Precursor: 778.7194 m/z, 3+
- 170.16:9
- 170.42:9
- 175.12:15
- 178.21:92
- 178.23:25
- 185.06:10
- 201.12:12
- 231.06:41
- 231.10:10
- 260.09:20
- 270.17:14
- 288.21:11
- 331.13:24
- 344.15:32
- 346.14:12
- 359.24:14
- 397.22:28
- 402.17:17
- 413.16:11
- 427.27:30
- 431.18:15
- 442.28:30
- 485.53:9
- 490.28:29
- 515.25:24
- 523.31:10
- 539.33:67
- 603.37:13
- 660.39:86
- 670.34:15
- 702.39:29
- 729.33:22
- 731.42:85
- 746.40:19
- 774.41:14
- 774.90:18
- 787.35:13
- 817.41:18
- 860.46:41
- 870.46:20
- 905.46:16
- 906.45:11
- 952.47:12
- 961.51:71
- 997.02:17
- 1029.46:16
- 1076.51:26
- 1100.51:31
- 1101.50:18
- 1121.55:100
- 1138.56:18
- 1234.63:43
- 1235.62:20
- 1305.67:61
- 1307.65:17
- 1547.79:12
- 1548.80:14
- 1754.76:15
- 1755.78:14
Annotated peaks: y1 (175.12) | y2 (288.21) | y3 (359.24) | y4 (490.28) | y5 (603.37) | y6 (660.39) | y7 (731.42) | y8 (860.46) | y9 (961.51) | y10 (1121.55) | y11 (1234.63) | y12 (1305.67) | y13 (1547.79) | y13++ (774.41) | y17++ (952.47) | b2 (231.06) | b3 (344.15) | b4 (431.18) | b8 (787.35) | b9++ (515.25) | b10 (1100.51) | b4-H2O (413.16) | b13-NH3++ (729.33) | LS internal (201.12) | TE internal (231.10) | SGAD internal (331.13) | IK(gg)A internal (427.27) | y13 M+1 (1548.80)
Top candidate: DDLSGADIK(gg)AIC(cam)TEAGLMALR
Confidence: 0.99
Alternatives: -
Modified residues: a diglycine remnant of ubiquitin on K9 and carbamidomethylation on C12 | Formula: C96H164N28O35S2 | Bond coverage: 16 of 20 | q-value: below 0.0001 | Protein match: 26S proteasome regulatory subunit 4 (PSMC1, P62191) | Position in protein: 388-408 | Protein's organism: Homo sapiens | Observed mass: 2333.136 Da | Stretches of unproven order: G5-I8

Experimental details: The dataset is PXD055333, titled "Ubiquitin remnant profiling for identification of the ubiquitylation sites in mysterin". The specimen is from Homo sapiens. Experimental condition: strain: HEK293T; material: cells; genotype: mysterin wild type overexpression; extract: K-ε-GG ubiquitin remnant peptide enrichment. Protein cleavage by trypsin. The instrument in this experiment was Orbitrap Fusion Lumos; ions were fragmented by HCD.